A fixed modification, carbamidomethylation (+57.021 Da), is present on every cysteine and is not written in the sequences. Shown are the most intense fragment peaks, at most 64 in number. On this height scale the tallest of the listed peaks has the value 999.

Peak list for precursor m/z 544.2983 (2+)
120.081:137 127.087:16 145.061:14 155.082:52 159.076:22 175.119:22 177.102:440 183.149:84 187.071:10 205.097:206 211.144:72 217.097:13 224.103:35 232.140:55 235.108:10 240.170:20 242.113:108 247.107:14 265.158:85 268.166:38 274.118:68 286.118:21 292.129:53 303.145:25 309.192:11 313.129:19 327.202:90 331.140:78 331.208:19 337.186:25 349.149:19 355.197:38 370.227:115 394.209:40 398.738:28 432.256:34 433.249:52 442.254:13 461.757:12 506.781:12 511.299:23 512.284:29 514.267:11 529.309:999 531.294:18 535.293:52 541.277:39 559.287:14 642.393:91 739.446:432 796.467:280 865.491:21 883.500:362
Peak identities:
  529.309 y_5
  177.102 a_2
  739.446 y_7
  883.500 y_9
  796.467 y_8
  205.097 b_2
  120.081 imm. F
  370.227 y_7²⁺
  242.113 int SGP
  642.393 y_6
  265.158 y_5²⁺
  183.149 int PL-CO
  331.140 b_4-H2O
  211.144 int PL
  274.118 b_3-H2O
  232.140 y_2
  292.129 b_3
  535.293 precursor-H2O²⁺
  155.082 int GP
  433.249 y_9-H2O²⁺
  541.277 b_6-H2O
  268.166 int GPL
  355.197 int SGPL
  224.103 int SGP-H2O
  432.256 y_4
  512.284 y_5-NH3
  398.738 y_8²⁺
  511.299 y_5-H2O
  175.119 y_1
  865.491 y_9-H2O
  349.149 b_4
  331.208 y_3
  531.294 a_6
  127.087 int GP-CO
  145.061 int SG
  559.287 b_6
  217.097 int FS-H2O
  442.254 y_9²⁺
  506.781 y_10-H2O²⁺
  235.108 int FS
Peptide call: GFSGPLPTVGR - very high, 99%
PTMs: none; Formula: C49H78N14O14; Theoretical neutral mass: 1086.5822 Da; Error: -0.1 ppm; Bonds covered: 9 of 10

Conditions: Note that fragmentation was by HCD. These are synthetic peptides, not a digest.